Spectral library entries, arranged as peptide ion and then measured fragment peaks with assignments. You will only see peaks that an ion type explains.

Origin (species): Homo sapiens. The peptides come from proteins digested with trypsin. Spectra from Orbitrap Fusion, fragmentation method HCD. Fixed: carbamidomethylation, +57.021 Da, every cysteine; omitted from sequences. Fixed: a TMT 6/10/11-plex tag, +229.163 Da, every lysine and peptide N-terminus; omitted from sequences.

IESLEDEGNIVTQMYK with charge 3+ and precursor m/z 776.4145
<pre>
102.055 / 8 (immonium E)
136.076 / 5 (immonium Y)
201.123 / 4 (internal SL)
230.113 / 14 (internal TQ)
230.170 / 17 (cleaved tag)
245.077 / 19 (internal ED)
302.098 / 4 (internal DEG)
343.254 / 5 (b1)
376.276 / 45 (y1)
416.141 / 5 (internal DEGN)
472.297 / 10 (b2)
539.339 / 85 (y2)
559.329 / 13 (b3)
654.403 / 4 (b4-H2O)
670.380 / 64 (y3)
672.415 / 30 (b4)
781.412 / 13 (y4-NH3)
798.439 / 35 (y4)
801.456 / 50 (b5)
898.479 / 9 (b6-H2O)
899.486 / 92 (y5)
916.483 / 53 (b6)
998.555 / 42 (y6)
1045.525 / 21 (b7)
1102.548 / 35 (b8)
1188.594 / 12 (a9)
1198.578 / 5 (b9-H2O)
1216.589 / 100 (b9)
1329.674 / 19 (b10)
1428.742 / 7 (b11)
</pre>
How sure: confident

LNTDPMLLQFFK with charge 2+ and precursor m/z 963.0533
<pre>
120.081 / 4 (immonium F)
230.170 / 37 (cleaved tag)
315.259 / 8 (a1)
343.254 / 16 (b1)
376.275 / 22 (y1)
457.297 / 10 (b2)
523.344 / 19 (y2)
530.350 / 5 (a3)
558.344 / 9 (b3)
670.413 / 21 (y3)
673.372 / 100 (b4)
798.471 / 19 (y4)
873.470 / 5 (a6)
901.466 / 14 (b6)
911.556 / 18 (y5)
954.048 / 5 (precursor-H2O 2+)
954.545 / 15 (precursor-NH3 2+)
986.556 / 6 (a7)
1014.549 / 18 (b7)
1024.646 / 8 (y6)
1127.633 / 14 (b8)
1252.732 / 68 (y8)
1255.690 / 12 (b9)
1367.758 / 7 (y9)
1402.760 / 6 (b10)
1468.808 / 4 (y10)
1549.831 / 5 (b11)
1582.851 / 10 (y11)
</pre>
How sure: confident

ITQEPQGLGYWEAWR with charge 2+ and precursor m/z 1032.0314
<pre>
159.091 / 9 (immonium W)
175.119 / 23 (y1)
230.170 / 64 (cleaved tag)
315.259 / 26 (a1)
343.254 / 34 (b1)
344.171 / 7 (y2-NH3)
432.235 / 14 (y3)
444.301 / 17 (b2)
544.364 / 8 (a3)
572.361 / 25 (b3)
673.409 / 21 (a4)
701.403 / 58 (b4)
926.515 / 11 (b6)
967.433 / 13 (y7)
983.540 / 9 (b7)
1023.021 / 17 (precursor-H2O 2+)
1023.523 / 35 (precursor-NH3 2+)
1096.620 / 9 (b8)
1137.540 / 14 (y9)
1316.708 / 12 (b10)
1362.658 / 100 (y11)
1491.699 / 17 (y12)
1619.759 / 12 (y13)
1720.808 / 41 (y14)
1888.928 / 7 (b14)
</pre>
How sure: confident

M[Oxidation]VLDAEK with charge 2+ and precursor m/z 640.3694
<pre>
230.170 / 7 (cleaved tag)
358.265 / 4 (y1-H2O)
376.275 / 5 (y1)
377.206 / 2 (b1)
412.276 / 1 (b2-CH4SO)
476.274 / 1 (b2)
505.323 / 1 (y2)
525.360 / 1 (b3-CH4SO)
576.355 / 8 (y3)
608.371 / 100 (precursor-CH4SO 2+)
631.371 / 1 (precursor-H2O 2+)
691.383 / 3 (y4)
704.386 / 2 (b4)
804.468 / 3 (y5)
840.465 / 2 (b6-CH4SO)
903.536 / 4 (y6)
</pre>
How sure: confident

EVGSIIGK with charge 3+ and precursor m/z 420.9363
<pre>
230.170 / 9 (cleaved tag)
273.694 / 1 (y3 2+)
331.218 / 2 (a1)
359.213 / 9 (b1)
376.276 / 10 (y1)
430.286 / 2 (a2)
433.297 / 100 (y2)
458.281 / 7 (b2)
515.303 / 18 (b3)
546.381 / 28 (y3)
574.340 / 18 (a4)
584.324 / 22 (b4-H2O)
602.335 / 75 (b4)
687.424 / 15 (a5)
697.409 / 7 (b5-H2O)
715.419 / 21 (b5)
</pre>
How sure: confident